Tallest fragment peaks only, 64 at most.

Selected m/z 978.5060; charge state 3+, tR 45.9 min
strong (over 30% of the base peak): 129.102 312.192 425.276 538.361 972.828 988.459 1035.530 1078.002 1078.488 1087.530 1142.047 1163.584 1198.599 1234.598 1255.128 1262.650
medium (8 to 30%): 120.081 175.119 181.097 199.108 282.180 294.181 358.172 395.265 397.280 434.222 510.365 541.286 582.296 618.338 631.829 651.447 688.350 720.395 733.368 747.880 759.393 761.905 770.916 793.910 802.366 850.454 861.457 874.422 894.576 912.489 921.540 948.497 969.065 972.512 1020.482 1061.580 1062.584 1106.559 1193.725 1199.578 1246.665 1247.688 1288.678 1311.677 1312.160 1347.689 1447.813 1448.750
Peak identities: 1234.598 y11+, 988.459 y9+, 1087.530 y10+, 972.828 prec-NH3+++, 358.172 b3+, 972.512 prec-H2O+++, 759.393 y7+, 175.119 y1+, 1347.689 y12+, 1448.750 y13+, 1311.677 b25++, 541.286 y5+, 1288.678 y24++, 850.454 b16++, 793.910 b15++, 120.081 immonium F, 874.422 y8+, 802.366 b7+, 688.350 y6+
Proposed peptide: KNDPEFAKSLLGNATLFVNDAFGTAHR, 99%
Mods: none
Molecular formula: C131H201N37O40
Theoretical neutral mass: 2932.4832 Da
Explained intensity: 23%
Cleavages seen: 13 of 26
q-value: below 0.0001
From protein: Phosphoglycerate kinase (pgk, B2UKW8)
Species: Akkermansia muciniphila

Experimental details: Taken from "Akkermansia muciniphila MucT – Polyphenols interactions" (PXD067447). organism=Akkermansia muciniphila ATCC BAA-835. Conditions of this sample: strain: MucT (ATCC BAA-835); material: cells; medium: basal medium; treatment: vehicle control; time: 21 h. Proteolysis: trypsin. Spectra were acquired by HCD fragmentation; the instrument was Orbitrap Exploris 480.